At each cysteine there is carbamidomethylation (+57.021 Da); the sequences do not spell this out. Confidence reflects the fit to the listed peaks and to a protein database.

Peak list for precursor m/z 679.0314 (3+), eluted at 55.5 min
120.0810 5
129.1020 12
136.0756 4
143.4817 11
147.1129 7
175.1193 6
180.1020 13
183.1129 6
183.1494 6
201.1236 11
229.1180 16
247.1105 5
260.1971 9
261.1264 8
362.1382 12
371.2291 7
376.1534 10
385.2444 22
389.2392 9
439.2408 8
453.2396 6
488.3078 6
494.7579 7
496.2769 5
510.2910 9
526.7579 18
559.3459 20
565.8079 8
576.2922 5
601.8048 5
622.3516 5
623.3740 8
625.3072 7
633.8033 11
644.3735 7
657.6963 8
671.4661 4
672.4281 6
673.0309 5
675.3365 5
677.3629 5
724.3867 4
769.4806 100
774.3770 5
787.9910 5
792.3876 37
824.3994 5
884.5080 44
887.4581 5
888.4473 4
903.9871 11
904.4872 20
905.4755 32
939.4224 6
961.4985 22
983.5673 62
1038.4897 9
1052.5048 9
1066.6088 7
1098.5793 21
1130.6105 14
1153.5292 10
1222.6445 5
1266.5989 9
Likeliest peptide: IDGKTYNIM[+15.9949]VDPIAVEIK (0.99)
Modified residues: oxidation on M9 | Theoretical neutral mass: 2034.0707 Da | Explained intensity: 77% | Backbone bonds with an ion: 13 of 17 | Species: Caenorhabditis elegans | Precursor neutral mass: 2034.072 Da | Residues whose order the peaks leave open: G3-N7
What each peak is: 129.1020 -> y1-H2O | 136.0756 -> imm. Y | 147.1129 -> y1 | 201.1236 -> a2 | 229.1180 -> b2 | 247.1105 -> internal M[+15.9949]V | 260.1971 -> y2 | 261.1264 -> internal IM[+15.9949] | 362.1382 -> internal M[+15.9949]VD | 371.2291 -> y3-H2O | 385.2444 -> y7++ | 389.2392 -> y3 | 453.2396 -> b8++ | 488.3078 -> y4 | 510.2910 -> internal PIAVE | 526.7579 -> b9++ | 559.3459 -> y5 | 565.8079 -> y10++ | 576.2922 -> b10++ | 622.3516 -> y11++ | 623.3740 -> internal PIAVEI | 633.8033 -> b11++ | 657.6963 -> precursor-CH4SO+++ | 672.4281 -> y6 | 673.0309 -> precursor-H2O+++ | 769.4806 -> y7 | 792.3876 -> b7 | 884.5080 -> y8 | 887.4581 -> b8-H2O | 888.4473 -> b16++ | 903.9871 -> y16++ | 904.4872 -> y16++ isotope | 905.4755 -> b8 | 961.4985 -> y17++ | 983.5673 -> y9 | 1052.5048 -> b9 | 1066.6088 -> y10-CH4SO | 1130.6105 -> y10 | 1266.5989 -> b11

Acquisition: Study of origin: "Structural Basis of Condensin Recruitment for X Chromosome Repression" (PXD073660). The origin of the sample is Caenorhabditis elegans. Recorded for this sample: treatment: BS3 cross-linking; dose: 0.5 mM BS3; extract: in-gel trypsin digest of cross-linked bands. Proteins were proteolysed with trypsin. Measurements were performed with Orbitrap Ascend as the instrument.